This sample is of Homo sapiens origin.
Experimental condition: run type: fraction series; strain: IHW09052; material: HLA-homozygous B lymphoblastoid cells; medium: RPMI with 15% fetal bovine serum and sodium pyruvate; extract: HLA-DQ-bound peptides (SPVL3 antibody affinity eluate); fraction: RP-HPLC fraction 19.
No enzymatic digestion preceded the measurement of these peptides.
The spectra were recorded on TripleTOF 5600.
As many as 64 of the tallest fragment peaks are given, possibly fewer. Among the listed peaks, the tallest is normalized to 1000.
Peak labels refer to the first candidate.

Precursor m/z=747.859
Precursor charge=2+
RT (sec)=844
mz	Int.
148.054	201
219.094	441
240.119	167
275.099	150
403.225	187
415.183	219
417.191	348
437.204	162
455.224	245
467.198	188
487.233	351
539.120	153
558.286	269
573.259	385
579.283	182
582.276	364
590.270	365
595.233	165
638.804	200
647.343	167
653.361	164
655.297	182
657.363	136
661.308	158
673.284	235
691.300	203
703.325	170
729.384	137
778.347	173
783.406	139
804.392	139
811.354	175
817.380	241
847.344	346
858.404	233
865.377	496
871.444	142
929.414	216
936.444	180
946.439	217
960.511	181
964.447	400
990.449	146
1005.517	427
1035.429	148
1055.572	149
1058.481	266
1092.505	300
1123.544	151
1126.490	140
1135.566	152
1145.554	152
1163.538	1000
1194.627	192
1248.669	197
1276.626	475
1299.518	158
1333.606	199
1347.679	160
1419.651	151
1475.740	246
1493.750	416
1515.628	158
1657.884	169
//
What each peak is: [(219.09, "y2 +AE"), (403.23, "y4 +AL"), (1123.54, "y11"), (590.27, "b5"), (691.30, "b6 +T"), (778.35, "b7 +S"), (865.38, "b8 +S"), (964.45, "b9 +V"), (1092.51, "b10 +Q"), (1163.54, "b11 +A"), (582.28, "b11++"), (1276.63, "b12 +L"), (638.80, "b12++"), (1347.68, "b13 +A"), (673.28, "b6-H2O"), (946.44, "b9-H2O"), (1145.55, "b11-H2O"), (573.26, "b11-H2O++")]
Assignment: KDQMSTSSVQALAE (99%)
Formula: C60H103N17O25S | Calculated mass: 1493.7032 Da | Explained intensity: 39% | Protein match: Syntaxin-6 (STX6, O43752) | Neutral mass: 1493.703 Da